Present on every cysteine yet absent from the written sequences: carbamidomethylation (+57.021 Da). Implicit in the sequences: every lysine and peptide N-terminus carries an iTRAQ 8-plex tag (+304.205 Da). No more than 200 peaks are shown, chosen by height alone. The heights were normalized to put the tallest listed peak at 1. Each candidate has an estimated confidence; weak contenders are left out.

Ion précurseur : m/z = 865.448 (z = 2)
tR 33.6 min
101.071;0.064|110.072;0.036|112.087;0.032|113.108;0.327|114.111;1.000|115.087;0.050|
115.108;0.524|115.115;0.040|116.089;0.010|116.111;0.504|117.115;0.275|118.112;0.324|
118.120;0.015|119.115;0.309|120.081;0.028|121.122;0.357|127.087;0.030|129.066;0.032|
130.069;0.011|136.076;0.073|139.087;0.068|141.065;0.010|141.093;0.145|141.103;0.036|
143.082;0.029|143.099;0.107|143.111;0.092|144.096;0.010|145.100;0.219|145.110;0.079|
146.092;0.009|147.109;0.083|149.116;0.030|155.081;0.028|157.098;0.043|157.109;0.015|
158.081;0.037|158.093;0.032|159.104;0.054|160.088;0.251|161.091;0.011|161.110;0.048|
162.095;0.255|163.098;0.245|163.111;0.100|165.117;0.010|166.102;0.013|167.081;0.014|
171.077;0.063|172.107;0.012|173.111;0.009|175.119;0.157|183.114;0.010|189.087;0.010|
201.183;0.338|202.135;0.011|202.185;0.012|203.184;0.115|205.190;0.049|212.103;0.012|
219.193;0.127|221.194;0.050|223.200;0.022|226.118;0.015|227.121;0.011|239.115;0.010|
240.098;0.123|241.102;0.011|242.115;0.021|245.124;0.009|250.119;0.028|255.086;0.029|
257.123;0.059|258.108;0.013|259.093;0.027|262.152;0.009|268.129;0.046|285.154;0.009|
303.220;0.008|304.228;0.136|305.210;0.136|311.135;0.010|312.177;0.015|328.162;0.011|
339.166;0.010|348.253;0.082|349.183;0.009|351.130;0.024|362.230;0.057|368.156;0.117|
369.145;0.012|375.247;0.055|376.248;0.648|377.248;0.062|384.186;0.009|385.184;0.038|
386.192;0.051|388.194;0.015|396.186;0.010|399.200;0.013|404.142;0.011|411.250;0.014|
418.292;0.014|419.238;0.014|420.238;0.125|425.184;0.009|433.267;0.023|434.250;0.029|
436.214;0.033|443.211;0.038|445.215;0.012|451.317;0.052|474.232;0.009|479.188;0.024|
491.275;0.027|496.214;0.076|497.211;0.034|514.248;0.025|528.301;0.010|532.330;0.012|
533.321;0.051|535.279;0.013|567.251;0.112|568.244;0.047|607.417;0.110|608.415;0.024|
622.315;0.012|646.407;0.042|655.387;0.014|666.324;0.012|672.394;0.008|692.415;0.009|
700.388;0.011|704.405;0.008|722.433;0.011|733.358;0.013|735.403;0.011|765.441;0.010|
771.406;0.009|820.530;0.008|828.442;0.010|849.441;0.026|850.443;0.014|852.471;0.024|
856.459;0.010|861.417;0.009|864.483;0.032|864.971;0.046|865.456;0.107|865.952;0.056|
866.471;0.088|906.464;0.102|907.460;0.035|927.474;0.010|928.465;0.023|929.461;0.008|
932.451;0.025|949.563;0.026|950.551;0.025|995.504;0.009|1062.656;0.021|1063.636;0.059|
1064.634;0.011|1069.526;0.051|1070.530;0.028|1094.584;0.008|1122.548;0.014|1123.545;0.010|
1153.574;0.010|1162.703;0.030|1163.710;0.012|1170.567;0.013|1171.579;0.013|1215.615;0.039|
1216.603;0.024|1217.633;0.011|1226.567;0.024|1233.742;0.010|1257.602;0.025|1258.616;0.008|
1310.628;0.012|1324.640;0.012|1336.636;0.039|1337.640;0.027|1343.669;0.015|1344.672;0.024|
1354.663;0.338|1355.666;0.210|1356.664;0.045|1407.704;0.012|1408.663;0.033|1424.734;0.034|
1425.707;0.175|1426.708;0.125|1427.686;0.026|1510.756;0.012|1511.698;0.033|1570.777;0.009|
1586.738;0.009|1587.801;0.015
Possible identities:
1. APSTYGGGLSVSSSR: firm
PTMs: only the fixed ones; Elemental formula: C66[13C]7H120N21[15N]O26; Monoisotopic mass: 1728.8949 Da; Matched intensity: 49%; Cleavages seen: 13 of 14; Source protein: Keratin, type I cytoskeletal 14 (KRT14, P02533); Protein positions: 42-56; Order not fixed by the main ion series: none
Peaks accounted for: 112.087 is imm R-NH3 | 113.108 is tag reporter | 114.111 is tag reporter | 115.108 is tag reporter | 115.115 is tag reporter | 116.111 is tag reporter | 117.115 is tag reporter | 118.112 is tag reporter | 118.120 is tag reporter | 119.115 is tag reporter | 121.122 is tag reporter | 136.076 is imm Y | 157.109 is y1-H2O | 158.093 is y1-NH3 | 175.119 is y1 | 245.124 is y2-NH3 | 262.152 is y2 | 285.154 is internal GGGL | 305.210 is cleaved tag | 348.253 is a1 | 349.183 is y3 | 376.248 is b1 | 377.248 is b1 13C | 436.214 is y4 | 535.279 is y5 | 622.315 is y6 | 735.403 is y7 | 849.441 is y9 | 850.443 is y9 13C | 865.456 is precursor 2+ | 865.952 is precursor 2+ 13C | 906.464 is y10 | 907.460 is y10 13C | 995.504 is b8 | 1069.526 is y11 | 1070.530 is y11 13C | 1170.567 is y12 | 1171.579 is y12 13C | 1257.602 is y13 | 1258.616 is y13 13C | 1336.636 is y14-H2O | 1337.640 is y14-H2O 13C | 1354.663 is y14 | 1355.666 is y14 13C | 1356.664 is y14 13C2

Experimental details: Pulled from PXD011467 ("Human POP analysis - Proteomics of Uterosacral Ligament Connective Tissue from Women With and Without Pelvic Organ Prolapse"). The biological material was derived from Homo sapiens. Sample details: material: uterosacral ligament connective tissue. Proteins were subjected to digestion with trypsin. The instrument in this experiment was Q Exactive.